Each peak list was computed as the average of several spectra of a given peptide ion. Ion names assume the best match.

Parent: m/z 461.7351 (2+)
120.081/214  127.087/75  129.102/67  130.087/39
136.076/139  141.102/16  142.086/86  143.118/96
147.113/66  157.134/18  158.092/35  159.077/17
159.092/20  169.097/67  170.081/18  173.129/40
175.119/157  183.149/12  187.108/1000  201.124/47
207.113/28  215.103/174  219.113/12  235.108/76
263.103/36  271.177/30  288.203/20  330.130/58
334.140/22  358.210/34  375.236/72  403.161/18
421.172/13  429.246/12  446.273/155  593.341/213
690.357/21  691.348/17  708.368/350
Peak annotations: 187.108 [a2]; 708.368 [y6]; 120.081 [immonium F]; 593.341 [y5]; 215.103 [b2]; 175.119 [y1]; 446.273 [y4]; 235.108 [int. DF-CO]; 375.236 [y3]; 330.130 [b3]; 201.124 [int. SL]; 173.129 [int. SL-CO]; 263.103 [int. DF]; 158.092 [y1-NH3]; 358.210 [y3-NH3]; 271.177 [y2-NH3]; 334.140 [int. DFA]; 690.357 [y6-H2O]; 288.203 [y2]; 159.077 [int. AS]; 691.348 [y6-NH3]; 421.172 [int. DFAS]; 429.246 [y4-NH3]; 219.113 [int. FA]
Proposed sequence: DVDFASLR
Match confidence: 0.99
Close rivals: nothing close
Mods: none | Calculated monoisotopic mass: 921.4556 Da | Protein match: Propionate--CoA ligase (prpE, P77495) | Order not shown by the fragments: D1-V2

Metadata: The sample is from Escherichia coli. Precursors were fragmented using HCD.